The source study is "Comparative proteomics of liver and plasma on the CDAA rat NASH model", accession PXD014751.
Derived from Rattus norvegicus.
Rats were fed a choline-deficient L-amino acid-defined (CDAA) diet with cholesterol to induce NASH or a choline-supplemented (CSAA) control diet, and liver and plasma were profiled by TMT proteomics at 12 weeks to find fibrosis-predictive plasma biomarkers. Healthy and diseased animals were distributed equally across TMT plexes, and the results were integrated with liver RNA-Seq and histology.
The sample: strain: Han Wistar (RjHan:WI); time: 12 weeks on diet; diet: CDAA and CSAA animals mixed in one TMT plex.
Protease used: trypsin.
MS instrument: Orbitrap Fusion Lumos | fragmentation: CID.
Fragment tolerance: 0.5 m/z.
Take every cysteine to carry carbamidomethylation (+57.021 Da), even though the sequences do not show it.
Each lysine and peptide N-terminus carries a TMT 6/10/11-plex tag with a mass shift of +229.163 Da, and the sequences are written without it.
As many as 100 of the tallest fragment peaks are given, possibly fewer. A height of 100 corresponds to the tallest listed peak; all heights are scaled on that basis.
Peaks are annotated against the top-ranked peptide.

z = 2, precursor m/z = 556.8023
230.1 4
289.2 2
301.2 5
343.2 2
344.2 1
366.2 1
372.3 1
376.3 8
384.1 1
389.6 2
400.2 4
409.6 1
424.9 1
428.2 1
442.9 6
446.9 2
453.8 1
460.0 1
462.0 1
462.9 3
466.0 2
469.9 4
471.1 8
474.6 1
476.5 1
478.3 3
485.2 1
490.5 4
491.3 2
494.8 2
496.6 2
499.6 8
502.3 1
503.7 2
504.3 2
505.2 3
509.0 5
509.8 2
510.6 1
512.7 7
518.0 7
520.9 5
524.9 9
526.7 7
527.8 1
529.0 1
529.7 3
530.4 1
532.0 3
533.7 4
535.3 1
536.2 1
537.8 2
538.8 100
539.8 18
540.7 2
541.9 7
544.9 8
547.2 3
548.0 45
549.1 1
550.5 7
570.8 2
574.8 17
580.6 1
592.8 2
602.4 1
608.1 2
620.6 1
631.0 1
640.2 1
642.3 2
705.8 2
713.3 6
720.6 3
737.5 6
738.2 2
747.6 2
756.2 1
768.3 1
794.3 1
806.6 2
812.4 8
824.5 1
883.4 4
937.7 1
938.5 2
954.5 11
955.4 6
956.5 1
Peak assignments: 376.3 -> y3 +SNR; 505.2 -> y4 +E; 642.3 -> y5 +H; 713.3 -> y6 +A; 812.4 -> y7 +V; 301.2 -> b1 +A; 400.2 -> b2 +V; 471.1 -> b3 +A; 737.5 -> b5 +HE; 938.5 -> b7 +SN; 548.0 -> precursor-H2O^2
Peptide call: AVAHESNR
Estimated probability: 0.99
Calculated monoisotopic mass: 1111.5937 Da | Explained intensity: 23% | Cleavages seen: 6 of 7 | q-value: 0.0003 | Termini: one end was not made by the enzyme | Residues whose order the peaks leave open: S6-N7